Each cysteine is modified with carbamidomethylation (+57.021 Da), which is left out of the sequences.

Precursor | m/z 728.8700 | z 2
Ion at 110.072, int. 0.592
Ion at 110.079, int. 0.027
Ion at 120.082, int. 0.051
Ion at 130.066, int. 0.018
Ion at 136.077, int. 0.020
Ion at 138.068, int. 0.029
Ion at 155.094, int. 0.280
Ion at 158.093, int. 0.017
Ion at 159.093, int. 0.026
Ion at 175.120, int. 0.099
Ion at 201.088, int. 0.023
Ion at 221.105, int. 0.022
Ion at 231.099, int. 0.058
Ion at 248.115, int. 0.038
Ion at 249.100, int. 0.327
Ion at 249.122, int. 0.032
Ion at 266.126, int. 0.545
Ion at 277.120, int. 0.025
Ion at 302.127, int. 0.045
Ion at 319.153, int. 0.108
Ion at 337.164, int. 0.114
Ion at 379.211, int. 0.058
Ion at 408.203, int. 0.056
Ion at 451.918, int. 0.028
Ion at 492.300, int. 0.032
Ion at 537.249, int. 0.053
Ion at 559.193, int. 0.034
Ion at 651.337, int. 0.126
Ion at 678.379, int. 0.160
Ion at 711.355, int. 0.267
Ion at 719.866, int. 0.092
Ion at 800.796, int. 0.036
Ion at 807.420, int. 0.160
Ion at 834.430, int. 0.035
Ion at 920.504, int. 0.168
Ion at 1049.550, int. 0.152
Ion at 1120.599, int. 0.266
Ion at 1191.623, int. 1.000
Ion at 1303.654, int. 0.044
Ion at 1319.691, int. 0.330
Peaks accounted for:
* 175.120 = y1+
* 379.211 = y3+
* 492.300 = y4+
* 678.379 = y5+
* 807.420 = y6+
* 920.504 = y7+
* 1049.550 = y8+
* 1120.599 = y9+
* 1191.623 = y10+
* 1319.691 = y11+
* 266.126 = b2+
* 337.164 = b3+
* 408.203 = b4+
* 537.249 = b5+
* 158.093 = y1-NH3+
* 651.337 = y11-H2O++
* 248.115 = b2-H2O+
* 249.100 = b2-NH3+
* 319.153 = b3-H2O+
* 719.866 = prec-H2O++
* 201.088 = AE internal
* 110.072 = imm H
* 120.082 = imm F
* 159.093 = imm W
Interpretation: HQAAEIEWLGFR, 0.90
Precursor error: -0.3 ppm
Explained intensity: 82%
Bond coverage: 10 of 11
Neutral mass: 1455.725 Da
Order not fixed by the main ion series: G10-F11

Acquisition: Species: Homo sapiens. These are HCD spectra.